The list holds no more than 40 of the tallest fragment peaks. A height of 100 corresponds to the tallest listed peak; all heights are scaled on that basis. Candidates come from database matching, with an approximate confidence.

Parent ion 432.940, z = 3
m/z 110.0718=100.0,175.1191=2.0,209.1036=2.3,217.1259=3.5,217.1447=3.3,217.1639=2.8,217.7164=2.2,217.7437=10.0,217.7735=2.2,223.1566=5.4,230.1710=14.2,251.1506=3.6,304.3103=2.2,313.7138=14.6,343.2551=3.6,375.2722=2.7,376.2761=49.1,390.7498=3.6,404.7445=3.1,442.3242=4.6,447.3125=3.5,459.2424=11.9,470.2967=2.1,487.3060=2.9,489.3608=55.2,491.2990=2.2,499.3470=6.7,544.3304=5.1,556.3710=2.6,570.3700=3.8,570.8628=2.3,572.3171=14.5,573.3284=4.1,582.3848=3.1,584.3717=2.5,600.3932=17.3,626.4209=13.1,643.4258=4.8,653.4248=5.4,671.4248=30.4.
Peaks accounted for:
376.28,y_1
489.36,y_2
626.42,y_3
313.71,y_3^2+
459.24,b_2
544.33,a_3
223.16,internal HL-CO
251.15,internal HL
110.07,imm H
230.17,tag ion
Leading candidate: (tmt)-DNIVHLK(tmt)
Reliability: high
Modifications: a TMT 6/10/11-plex tag on the N-terminus and a TMT 6/10/11-plex tag on K7 | Elemental formula: C53[13C]8H103N13[15N]2O15 | Bonds covered: 4 of 6 | Observed mass: 1295.798 Da

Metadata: organism=Rattus norvegicus. The sample: material: adenohypophysis; multiplexed conditions: negative control and GnRH (gonadorelin) treated. Digestion enzyme: trypsin. Instrument: Q Exactive HF (fragmentation by HCD).